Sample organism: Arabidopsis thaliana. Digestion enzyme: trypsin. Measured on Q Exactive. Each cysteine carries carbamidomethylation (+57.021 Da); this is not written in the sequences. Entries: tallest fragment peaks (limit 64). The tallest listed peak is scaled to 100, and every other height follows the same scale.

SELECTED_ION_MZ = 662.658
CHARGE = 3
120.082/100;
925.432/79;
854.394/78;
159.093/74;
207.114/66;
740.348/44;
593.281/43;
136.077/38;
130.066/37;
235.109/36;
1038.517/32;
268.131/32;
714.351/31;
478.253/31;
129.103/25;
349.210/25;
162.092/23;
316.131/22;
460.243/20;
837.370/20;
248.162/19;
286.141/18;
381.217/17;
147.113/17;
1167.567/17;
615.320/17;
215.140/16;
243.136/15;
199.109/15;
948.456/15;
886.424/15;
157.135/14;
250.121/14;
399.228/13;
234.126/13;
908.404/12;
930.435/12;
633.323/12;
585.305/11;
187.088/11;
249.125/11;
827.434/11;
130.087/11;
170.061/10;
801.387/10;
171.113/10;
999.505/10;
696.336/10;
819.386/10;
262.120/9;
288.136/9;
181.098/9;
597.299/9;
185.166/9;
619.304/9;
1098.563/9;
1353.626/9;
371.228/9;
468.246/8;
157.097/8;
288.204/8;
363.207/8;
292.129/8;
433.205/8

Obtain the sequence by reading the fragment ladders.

Charge 3+ and m/z 662.658 put the neutral mass of the precursor at 1984.952 Da.

Stepping through the y ions from the C-terminus, beginning from water plus a proton (19.018):
y1 147.113: +128.095 = K
y2 248.162: +101.049 = T
y3 349.210: +101.048 = T
y4 478.253: +129.043 = E
y5 593.281: +115.028 = D
y6 740.348: +147.067 = F
y7 854.394: +114.046 = N
y8 925.432: +71.038 = A
y9 1038.517: +113.085 = L/I
y10 1167.567: +129.050 = E
From the final y ion to the whole peptide (MH+): 818.39 = a gap, not read here

The b series goes from the N-terminus, and its starting value is a proton (1.007):
b2 235.109: +234.102 = a gap that could be A + Y, or F + S, or H + P
b ion 633.323: +398.214 = a gap, not read here
b ion 948.456: +315.133 = a gap that could be E + W

The complement of y 1167.567 lies 186.08 from b 633.323: W

Result: [234.102 Da][398.214 Da]WELANFDETTK, incomplete where a mass is shown. Mass does not tell L from I, so L stands for either.

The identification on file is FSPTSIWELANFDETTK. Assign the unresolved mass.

234.102 Da is FS, whose residues add up to 234.100.
398.214 Da is PTSI, whose residues add up to 398.217.
Whole peptide: calculated 1984.942 Da, measured 1984.952.

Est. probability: 99%
Ions assigned:
120.082: imm(F)
129.103: y(1)-H2O
130.087: y(1)-NH3
147.113: y(1)
159.093: imm(W)
171.113: internal PT-CO
181.098: internal PT-H2O
199.109: internal PT
207.114: a(2)
215.140: internal EL-CO
234.126: internal NF-CO
235.109: b(2)
243.136: internal EL
248.162: y(2)
262.120: internal NF
268.131: internal SPT-H2O
286.141: internal SPT
288.136: y(5)-H2O(2+)
316.131: internal WE
349.210: y(3)
399.228: internal PTSI
460.243: y(4)-H2O
478.253: y(4)
585.305: internal PTSIW
593.281: y(5)
615.320: b(6)-H2O
633.323: b(6)
714.351: internal PTSIWE
740.348: y(6)
819.386: y(14)-NH3(2+)
837.370: y(7)-NH3
854.394: y(7)
908.404: y(8)-NH3
925.432: y(8)
930.435: b(8)-H2O
948.456: b(8)
1038.517: y(9)
1167.567: y(10)